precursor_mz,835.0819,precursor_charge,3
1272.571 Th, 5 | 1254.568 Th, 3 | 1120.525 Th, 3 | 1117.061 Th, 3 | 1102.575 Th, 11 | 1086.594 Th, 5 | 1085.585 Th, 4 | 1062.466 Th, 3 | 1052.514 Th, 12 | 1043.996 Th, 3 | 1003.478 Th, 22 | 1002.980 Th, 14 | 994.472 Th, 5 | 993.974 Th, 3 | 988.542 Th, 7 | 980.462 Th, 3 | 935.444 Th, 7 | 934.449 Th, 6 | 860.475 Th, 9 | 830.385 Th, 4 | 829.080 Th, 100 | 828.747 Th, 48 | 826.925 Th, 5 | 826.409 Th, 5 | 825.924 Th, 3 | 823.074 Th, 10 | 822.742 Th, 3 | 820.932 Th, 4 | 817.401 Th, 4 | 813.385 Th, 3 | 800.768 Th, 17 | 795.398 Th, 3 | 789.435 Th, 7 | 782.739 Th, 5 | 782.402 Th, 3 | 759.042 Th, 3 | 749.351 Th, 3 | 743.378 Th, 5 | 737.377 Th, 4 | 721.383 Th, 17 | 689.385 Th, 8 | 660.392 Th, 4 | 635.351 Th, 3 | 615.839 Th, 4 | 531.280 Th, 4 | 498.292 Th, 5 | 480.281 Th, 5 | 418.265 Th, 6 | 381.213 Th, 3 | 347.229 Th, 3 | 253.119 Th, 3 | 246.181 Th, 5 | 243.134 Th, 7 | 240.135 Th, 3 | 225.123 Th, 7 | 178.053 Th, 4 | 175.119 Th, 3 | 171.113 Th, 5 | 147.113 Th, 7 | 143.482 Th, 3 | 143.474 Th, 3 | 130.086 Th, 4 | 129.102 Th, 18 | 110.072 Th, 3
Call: DLK(carb)VHSEEYEKNQAEIEATVK (60%) / (carb)-DLKVHSEEYEKNQAEIEATVK (25%)
Localization is not certain.
From protein: Mitotic chromosome and X-chromosome-associated protein mix-1 (mix-1, Q09591)
Assigned peaks (top candidate):
110.072	H immonium
129.102	y1-H2O
130.086	y1-NH3
147.113	y1
225.123	int EI-H2O
243.134	int EI
246.181	y2
347.229	y3
418.265	y4
615.839	y11(2+)
660.392	y6
749.351	b12-H2O(2+)
759.042	y19(3+)
789.435	y7
813.385	b13-H2O(2+)
817.401	y14-H2O(2+)
826.409	y14(2+)
829.080	p-H2O(3+)
860.475	y8
934.449	y16(2+)
993.974	y17-H2O(2+)
994.472	y17-NH3(2+)
1002.980	y17(2+)
1003.478	y17(2+)+i
1043.996	y18-NH3(2+)
1052.514	y18(2+)
1102.575	y10
1120.525	b19-H2O(2+)

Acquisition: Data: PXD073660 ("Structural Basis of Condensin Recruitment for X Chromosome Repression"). Origin (species): Caenorhabditis elegans. enzyme=trypsin. These spectra were measured on Orbitrap Ascend.